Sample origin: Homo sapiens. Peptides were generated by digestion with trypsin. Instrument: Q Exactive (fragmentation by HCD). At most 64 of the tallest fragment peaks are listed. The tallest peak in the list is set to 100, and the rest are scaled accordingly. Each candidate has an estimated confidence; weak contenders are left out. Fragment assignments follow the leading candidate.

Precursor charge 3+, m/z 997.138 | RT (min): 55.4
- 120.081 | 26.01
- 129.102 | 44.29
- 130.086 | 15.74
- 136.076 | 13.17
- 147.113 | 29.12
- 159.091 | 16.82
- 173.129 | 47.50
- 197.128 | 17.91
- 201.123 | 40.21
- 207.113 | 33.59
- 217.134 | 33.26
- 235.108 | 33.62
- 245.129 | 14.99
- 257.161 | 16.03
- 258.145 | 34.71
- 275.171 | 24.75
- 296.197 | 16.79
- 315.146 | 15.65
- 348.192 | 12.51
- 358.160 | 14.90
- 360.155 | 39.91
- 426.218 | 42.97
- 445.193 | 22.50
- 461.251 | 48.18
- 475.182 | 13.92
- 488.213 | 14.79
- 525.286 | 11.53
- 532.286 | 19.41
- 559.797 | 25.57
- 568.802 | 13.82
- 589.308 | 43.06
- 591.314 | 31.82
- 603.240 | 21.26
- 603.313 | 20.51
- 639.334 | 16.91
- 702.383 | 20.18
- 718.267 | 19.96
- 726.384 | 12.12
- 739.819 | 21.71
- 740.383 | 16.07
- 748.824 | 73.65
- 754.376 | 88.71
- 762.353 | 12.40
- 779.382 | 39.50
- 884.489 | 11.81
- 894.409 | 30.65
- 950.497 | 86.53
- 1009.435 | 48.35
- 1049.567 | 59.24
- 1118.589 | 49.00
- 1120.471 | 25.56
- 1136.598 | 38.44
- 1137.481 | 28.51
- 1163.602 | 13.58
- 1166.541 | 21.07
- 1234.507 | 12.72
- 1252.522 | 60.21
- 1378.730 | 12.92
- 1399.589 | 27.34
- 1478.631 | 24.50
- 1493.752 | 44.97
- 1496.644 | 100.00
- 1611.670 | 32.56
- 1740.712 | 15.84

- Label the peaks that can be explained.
  147.11 is y1 +K, 275.17 is y2 +Q, 461.25 is y3 +W, 532.29 is y4 +A, 589.31 is y5 +G, 779.38 is y6 +W[Trp->Kynurenin], 894.41 is y7 +D, 1009.44 is y8 +D, 1252.52 is y10 +DQ, 1399.59 is y11 +F, 1496.64 is y12 +P, 748.82 is y12++, 1611.67 is y13 +D, 1740.71 is y14 +E, 235.11 is b2 +SF, 348.19 is b3 +I, 591.31 is b5 +KD, 754.38 is b6 +Y, 426.22 is b7++ +P, 950.50 is b8 +V, 1049.57 is b9 +V, 525.29 is b9++, 1136.60 is b10 +S, 568.80 is b10++, 1378.73 is b12 +IE, 1493.75 is b13 +D, 129.10 is y1-H2O, 130.09 is y1-NH3, 257.16 is y2-H2O, 258.15 is y2-NH3, 762.35 is y6-NH3, 1120.47 is y9-NH3, 1234.51 is y10-H2O, 1478.63 is y12-H2O, 739.82 is y12-H2O++, 1118.59 is b10-H2O, 559.80 is b10-H2O++, 207.11 is a2, 726.38 is a6, 173.13 is int SI-CO, 197.13 is int PV, 201.12 is int SI, 217.13 is int PF-CO, 245.13 is int PF, 296.20 is int PVV, 315.15 is int WQ, 358.16 is int IED, 360.16 is int DPF, 445.19 is int SIED, 475.18 is int DPFD, 488.21 is int PFDQ, 603.24 is int PFDQD, 718.27 is int PFDQDD, 120.08 is Imm-F, 136.08 is Imm-Y, 159.09 is Imm-W

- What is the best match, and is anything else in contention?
    SFIKDYPVVSIEDPFDQDDW[Trp->Kynurenin]GAWQK, probability 0.90

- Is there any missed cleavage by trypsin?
  No cut occurred after K4, so the count is 1.